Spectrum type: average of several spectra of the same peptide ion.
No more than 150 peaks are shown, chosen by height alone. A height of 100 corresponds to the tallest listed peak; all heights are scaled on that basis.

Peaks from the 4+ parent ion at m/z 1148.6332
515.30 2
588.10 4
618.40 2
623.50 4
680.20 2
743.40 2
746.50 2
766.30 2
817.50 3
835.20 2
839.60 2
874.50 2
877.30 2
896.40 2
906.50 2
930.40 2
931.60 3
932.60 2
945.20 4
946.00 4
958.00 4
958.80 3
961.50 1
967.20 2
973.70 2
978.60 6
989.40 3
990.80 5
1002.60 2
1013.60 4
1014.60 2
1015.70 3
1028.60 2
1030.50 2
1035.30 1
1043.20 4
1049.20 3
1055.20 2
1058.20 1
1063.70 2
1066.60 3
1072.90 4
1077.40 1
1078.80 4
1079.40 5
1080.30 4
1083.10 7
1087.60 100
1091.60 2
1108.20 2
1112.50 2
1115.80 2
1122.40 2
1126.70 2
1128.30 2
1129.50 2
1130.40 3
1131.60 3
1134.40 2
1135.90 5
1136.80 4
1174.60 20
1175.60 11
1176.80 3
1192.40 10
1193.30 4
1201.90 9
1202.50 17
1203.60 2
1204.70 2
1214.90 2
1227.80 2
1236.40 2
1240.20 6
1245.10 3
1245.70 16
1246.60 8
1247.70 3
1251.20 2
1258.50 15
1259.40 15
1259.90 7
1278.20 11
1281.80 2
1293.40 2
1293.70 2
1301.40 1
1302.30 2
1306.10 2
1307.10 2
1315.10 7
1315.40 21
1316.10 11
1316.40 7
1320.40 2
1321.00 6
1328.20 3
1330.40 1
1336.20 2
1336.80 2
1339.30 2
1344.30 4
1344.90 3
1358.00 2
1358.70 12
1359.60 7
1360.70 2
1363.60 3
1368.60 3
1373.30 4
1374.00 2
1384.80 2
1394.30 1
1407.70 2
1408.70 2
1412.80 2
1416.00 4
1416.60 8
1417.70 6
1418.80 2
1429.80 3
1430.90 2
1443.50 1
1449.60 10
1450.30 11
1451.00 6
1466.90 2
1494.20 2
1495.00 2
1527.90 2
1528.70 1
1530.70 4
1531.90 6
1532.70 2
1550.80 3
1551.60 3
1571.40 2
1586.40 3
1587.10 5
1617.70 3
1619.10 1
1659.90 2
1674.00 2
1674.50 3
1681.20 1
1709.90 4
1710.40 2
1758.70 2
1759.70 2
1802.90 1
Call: FVPMSAKLDPLIIAFDRPFLMIISDTETAIAPFLAKIFNPK
Estimated confidence: confident
Elemental formula: C219H344N48O55S2; Theoretical neutral mass: 4590.5038 Da; Bond coverage: 12 of 40; Protein match: Serine protease inhibitor A3N (Serpina3n, P09006); Protein positions: 378-418; Protein's organism: Rattus norvegicus; Order taken from the database: F1-L8, P10-M21, S24-E27, P32-L34, A35-N39, P40-K41
Annotation: y7 817.50; y10 1174.60; y11 1245.70; y12 1358.70; y13 1429.80; y14 1530.70; b8 874.50; b9 989.40; b21^2+ 1202.50; b22^2+ 1258.50; b23^2+ 1315.40; b30^2+ 1674.00; b39^3+ 1450.30; y10 isotope 1175.60; y11 isotope 1246.60; y12 isotope 1359.60; y13 isotope 1430.90

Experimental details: organism=Rattus norvegicus. Tandem mass spectra were obtained by CID. Fragment masses are of low resolution, good to about 0.5 m/z.